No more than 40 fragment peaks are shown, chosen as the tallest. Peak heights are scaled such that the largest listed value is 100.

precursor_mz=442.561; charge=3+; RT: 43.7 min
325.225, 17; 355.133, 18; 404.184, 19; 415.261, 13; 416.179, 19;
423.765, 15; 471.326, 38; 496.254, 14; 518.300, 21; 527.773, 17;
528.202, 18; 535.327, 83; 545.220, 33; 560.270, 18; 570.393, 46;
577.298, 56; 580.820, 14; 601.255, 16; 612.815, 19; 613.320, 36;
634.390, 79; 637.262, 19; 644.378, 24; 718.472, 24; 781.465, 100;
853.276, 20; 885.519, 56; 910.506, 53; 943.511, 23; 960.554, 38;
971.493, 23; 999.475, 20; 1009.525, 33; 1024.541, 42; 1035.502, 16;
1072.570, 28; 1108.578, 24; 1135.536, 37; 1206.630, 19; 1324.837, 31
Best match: TAENEFVM[Oxidation]LKK (secure, 99%)
PTMs: oxidation on M8 | Chemical formula: C58H96N14O19S | Backbone bonds with an ion: 7 of 10 | Precursor neutral mass: 1324.661 Da | Cleavage: one end was not made by the enzyme
Marked peaks: b(4)+ (416.179), y(4)-CH4SO+ (471.326), y(4)-NH3+ (518.300), y(4)+ (535.327), b(5)+ (545.220), y(5)-CH4SO+ (570.393), y(9)++ (577.298), y(10)-CH4SO++ (580.820), y(10)++ (612.815), y(5)+ (634.390), y(6)+ (781.465), y(7)+ (910.506), y(8)-CH4SO+ (960.554), y(8)+ (1024.541), y(10)-H2O+ (1206.630)

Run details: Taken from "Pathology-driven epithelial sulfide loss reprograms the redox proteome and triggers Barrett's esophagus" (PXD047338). Species sampled: Homo sapiens. Sample details: material: esophageal biopsy. The protein sample was treated with trypsin for digestion. Note that the instrument was timsTOF Pro 2.